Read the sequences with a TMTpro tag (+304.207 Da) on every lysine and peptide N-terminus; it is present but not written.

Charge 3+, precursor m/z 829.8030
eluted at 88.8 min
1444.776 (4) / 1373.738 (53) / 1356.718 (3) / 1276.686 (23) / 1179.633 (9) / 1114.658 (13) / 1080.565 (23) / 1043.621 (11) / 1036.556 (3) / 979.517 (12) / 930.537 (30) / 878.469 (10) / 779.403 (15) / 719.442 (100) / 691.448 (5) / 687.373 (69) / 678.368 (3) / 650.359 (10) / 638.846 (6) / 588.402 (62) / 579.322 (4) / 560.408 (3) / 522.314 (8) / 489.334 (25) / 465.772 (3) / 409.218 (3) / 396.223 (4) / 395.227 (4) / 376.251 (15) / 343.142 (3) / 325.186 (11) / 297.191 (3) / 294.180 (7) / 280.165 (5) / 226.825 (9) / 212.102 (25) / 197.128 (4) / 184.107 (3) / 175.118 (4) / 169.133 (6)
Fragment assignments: 719.44 [b4]; 687.37 [y13^2]; 588.40 [b3]; 1373.74 [y13]; 930.54 [b6]; 212.10 [int. PN]; 489.33 [b2]; 1080.57 [y10]; 1276.69 [y12]; 376.25 [b1]; 779.40 [y7]; 1114.66 [b8]; 979.52 [y9]; 325.19 [int. PNL]; 1043.62 [b7]; 878.47 [y8]; 650.36 [y6]; 1179.63 [y11]; 294.18 [int. PPV]; 638.85 [y12^2]; 169.13 [int. PV-CO]; 691.45 [a4]; 395.23 [int. PPVT]; 1444.78 [y14]; 175.12 [y1]; 396.22 [int. PNLA]; 197.13 [int. PV]; 579.32 [y5]; 184.11 [int. PN-CO]; 1356.72 [y13-NH3]; 409.22 [y3]; 560.41 [a3]; 343.14 [int. MPN]; 678.37 [y13-H2O^2]
Best candidate: AIVMPNLAPPVTTVEAAVAYR - 99%
Mods: only the fixed ones
Precursor mass error: -0.8 ppm
Cleavages seen: 17 of 20
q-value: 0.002
Observed mass: 2486.387 Da
Order taken from the database: P5-N6, A17-V18, A19-Y20

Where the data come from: Peptides were generated by digestion with trypsin. Mass spectrometer: Orbitrap Fusion Lumos.